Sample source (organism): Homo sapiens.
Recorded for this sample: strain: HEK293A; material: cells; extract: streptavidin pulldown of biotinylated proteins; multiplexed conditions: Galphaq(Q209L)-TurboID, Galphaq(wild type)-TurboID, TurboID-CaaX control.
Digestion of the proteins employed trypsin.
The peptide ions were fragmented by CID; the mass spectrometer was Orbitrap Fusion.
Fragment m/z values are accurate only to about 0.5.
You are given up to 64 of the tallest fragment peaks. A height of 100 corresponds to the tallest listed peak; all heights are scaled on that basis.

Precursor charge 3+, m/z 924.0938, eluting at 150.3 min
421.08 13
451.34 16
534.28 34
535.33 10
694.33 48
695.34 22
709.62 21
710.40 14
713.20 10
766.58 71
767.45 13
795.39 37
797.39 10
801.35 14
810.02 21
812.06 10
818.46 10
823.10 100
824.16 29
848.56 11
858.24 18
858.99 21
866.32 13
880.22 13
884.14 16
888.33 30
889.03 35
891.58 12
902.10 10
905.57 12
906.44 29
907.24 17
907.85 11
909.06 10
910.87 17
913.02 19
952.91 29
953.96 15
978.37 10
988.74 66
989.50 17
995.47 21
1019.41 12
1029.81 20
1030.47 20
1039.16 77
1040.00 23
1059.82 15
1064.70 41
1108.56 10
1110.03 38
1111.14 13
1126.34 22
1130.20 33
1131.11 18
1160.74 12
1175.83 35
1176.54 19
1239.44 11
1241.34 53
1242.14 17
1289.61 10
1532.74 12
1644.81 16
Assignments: 421.08 [y3], 534.28 [y4], 535.33 [y4 M+1], 694.33 [y5], 695.34 [y5 M+1], 766.58 [b10++], 795.39 [y6], 801.35 [b4], 823.10 [b11++], 866.32 [y7], 888.33 [b12++], 952.91 [b13++], 988.74 [b14++], 995.47 [y8], 1039.16 [b15++], 1108.56 [y9-H2O], 1110.03 [b16-H2O++], 1175.83 [b17++], 1239.44 [y10], 1241.34 [b18++], 1289.61 [b8], 1644.81 [b11]
Likeliest peptide: (tmtpro)-EYGFTEEEEIIMEATC(cam)LMDR - 0.99
PTMs: a TMTpro tag on the N-terminus and carbamidomethylation on C16
Molecular formula: C112[13C]7H185N25[15N]2O42S3
Monoisotopic mass: 2769.2508 Da
Mass error: +3.2 ppm
Explained intensity: 51%
Cleavages seen: 11 of 19
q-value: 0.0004
Protein: Nesprin-2 (SYNE2, Q8WXH0)
Protein positions: 2002-2021